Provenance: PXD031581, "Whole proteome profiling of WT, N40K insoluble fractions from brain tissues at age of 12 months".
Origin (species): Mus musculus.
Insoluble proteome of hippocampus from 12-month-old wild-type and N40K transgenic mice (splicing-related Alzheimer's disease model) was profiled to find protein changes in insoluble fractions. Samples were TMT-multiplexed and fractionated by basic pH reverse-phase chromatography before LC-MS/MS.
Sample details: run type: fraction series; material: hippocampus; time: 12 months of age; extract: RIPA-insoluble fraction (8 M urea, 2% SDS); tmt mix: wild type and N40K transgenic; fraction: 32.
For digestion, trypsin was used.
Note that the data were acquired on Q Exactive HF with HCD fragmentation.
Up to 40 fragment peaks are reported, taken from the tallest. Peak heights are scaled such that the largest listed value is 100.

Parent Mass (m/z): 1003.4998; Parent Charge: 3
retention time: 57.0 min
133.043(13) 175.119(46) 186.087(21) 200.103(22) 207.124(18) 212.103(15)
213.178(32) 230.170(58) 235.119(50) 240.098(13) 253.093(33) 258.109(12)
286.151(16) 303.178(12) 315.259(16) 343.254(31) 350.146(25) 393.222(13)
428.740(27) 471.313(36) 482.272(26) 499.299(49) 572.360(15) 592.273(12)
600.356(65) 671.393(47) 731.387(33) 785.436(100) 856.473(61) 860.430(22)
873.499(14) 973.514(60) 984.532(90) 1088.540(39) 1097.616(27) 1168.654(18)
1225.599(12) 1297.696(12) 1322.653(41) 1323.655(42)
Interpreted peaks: 175.12 -> y1 | 303.18 -> y2 | 499.30 -> y4 | 731.39 -> y6 | 860.43 -> y7 | 973.51 -> y8 | 1088.54 -> y9 | 1225.60 -> y10 | 1322.65 -> y11 | 343.25 -> b1 | 471.31 -> b2 | 600.36 -> b3 | 671.39 -> b4 | 785.44 -> b5 | 856.47 -> b6 | 984.53 -> b7 | 1097.62 -> b8 | 1168.65 -> b9 | 1297.70 -> b10 | 286.15 -> y2-NH3 | 482.27 -> y4-NH3 | 315.26 -> a1 | 572.36 -> a3 | 186.09 -> int. AN | 200.10 -> int. AQ | 207.12 -> int. PH-CO | 235.12 -> int. PH | 240.10 -> int. QE-H2O | 253.09 -> int. HD | 258.11 -> int. QE | 350.15 -> int. PHD | 592.27 -> int. PHDLE | 133.04 -> Imm-C(cam) | 230.17 -> tag ion | 1323.66 -> y11 isotope
Matches:
* (+229.16)-LQEANAQLAEQTC(+57.02)PHDLEMTPVQR (0.95)
Formula: C123[13C]4H207N36[15N]O43S2; Theoretical neutral mass: 3007.4694 Da; Error: +2.7 ppm; Matched intensity: 92%; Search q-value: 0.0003; Protein: Lethal(2) giant larvae protein homolog 1 (Llgl1, Q80Y17); Protein's organism: Mus musculus; Precursor neutral mass: 3007.478 Da